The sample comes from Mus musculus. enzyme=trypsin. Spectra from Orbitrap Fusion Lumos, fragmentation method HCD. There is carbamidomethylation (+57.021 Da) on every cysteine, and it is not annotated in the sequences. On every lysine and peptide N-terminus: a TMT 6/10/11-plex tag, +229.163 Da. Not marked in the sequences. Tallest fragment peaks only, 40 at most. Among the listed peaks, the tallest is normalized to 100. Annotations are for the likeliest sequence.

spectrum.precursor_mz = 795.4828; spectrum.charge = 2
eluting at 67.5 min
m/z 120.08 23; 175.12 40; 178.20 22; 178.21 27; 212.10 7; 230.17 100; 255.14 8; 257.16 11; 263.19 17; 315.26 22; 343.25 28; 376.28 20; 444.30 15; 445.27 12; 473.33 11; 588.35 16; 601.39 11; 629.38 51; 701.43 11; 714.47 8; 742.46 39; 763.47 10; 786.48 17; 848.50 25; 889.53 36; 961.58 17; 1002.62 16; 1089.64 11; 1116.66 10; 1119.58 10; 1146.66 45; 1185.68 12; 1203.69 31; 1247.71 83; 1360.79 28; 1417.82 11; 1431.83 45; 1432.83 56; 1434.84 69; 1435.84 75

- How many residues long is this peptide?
  Peptide length = 13 residues.

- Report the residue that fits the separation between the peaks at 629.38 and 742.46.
  Observed 113.08, residue mass 113.08, matched to leucine or isoleucine (L/I).

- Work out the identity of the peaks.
  175.12: y1
588.35: y6
701.43: y7
848.50: y8
961.58: y9
1089.64: y10
1146.66: y11
1247.71: y12
343.25: b1
444.30: b2
629.38: b4
742.46: b5
889.53: b6
1002.62: b7
1116.66: b9
1203.69: b10
257.16: y2-NH3
1185.68: b10-H2O
315.26: a1
473.33: a3
601.39: a4
714.47: a5
786.48: precursor-H2O(2+)
120.08: F immonium
230.17: whole tag

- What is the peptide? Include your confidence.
  LTGQIFLGGSIVR
Confidence in the match: 99%